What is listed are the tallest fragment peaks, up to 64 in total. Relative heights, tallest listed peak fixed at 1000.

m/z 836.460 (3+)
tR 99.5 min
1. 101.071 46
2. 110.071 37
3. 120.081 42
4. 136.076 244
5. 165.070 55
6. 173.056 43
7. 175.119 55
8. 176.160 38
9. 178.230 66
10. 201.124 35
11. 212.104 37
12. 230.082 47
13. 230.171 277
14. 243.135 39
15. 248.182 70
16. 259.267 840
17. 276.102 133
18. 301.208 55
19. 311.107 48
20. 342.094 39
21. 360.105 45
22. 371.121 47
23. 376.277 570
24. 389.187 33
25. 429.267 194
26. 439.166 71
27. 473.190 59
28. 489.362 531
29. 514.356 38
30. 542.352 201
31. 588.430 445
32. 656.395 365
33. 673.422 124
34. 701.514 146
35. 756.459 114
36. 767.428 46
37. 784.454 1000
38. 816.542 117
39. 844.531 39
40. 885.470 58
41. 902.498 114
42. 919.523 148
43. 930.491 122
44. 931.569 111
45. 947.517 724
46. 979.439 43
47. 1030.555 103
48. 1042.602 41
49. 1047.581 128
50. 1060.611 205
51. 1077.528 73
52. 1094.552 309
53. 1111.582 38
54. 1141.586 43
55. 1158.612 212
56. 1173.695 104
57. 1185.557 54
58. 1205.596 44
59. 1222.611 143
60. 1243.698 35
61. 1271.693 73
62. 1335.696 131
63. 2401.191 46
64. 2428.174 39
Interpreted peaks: y1 +K[TMT6plex] (376.277), y2 +L (489.362), y3 +V (588.430), y4 +I (701.514), y5 +D (816.542), b1 +[TMT6plex]-A (301.208), b2 +Q (429.267), b3 +L (542.352), b4 +N (656.395), b5 +Q (784.454), b6 +Y (947.517), b7 +M[Oxidation] (1094.552), b8 +Q (1222.611), b9 +L (1335.696), y7-NH3 (1042.602), b5-NH3 (767.428), b6-NH3 (930.491), b7-CH4SO (1030.555), b7-NH3 (1077.528), b8-CH4SO (1158.612), b8-NH3 (1205.596), b9-CH4SO (1271.693), a3 (514.356), a5 (756.459), a6 (919.523), IE internal (243.135), M[Oxidation]Q internal (276.102), YM[Oxidation] internal (311.107), M[Oxidation]QL internal (389.187), QYM[Oxidation] internal (439.166), imm. Q (101.071), imm. Y (136.076), whole tag (230.171)
Match: [TMT6plex]-AQLNQYM[Oxidation]QLIENDIVLK[TMT6plex]
Conf.: high
Not ruled out: none
PTMs: a TMT 6/10/11-plex tag on the N-terminus, oxidation on M7 and a TMT 6/10/11-plex tag on K17
Molecular formula: C106[13C]8H189N25[15N]2O33S
Intensity explained: 71%
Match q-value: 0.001
Taxon: Bacillus subtilis
Neutral mass: 2506.358 Da

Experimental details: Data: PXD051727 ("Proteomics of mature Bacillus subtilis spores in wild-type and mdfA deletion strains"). Sample species: Bacillus subtilis PY79. Conditions of this sample: strain: PY79; material: mature spores; extract: high pH reversed-phase peptide fraction; fraction: 3. Enzymatic digestion was performed using trypsin. The measurements were made on Orbitrap Fusion.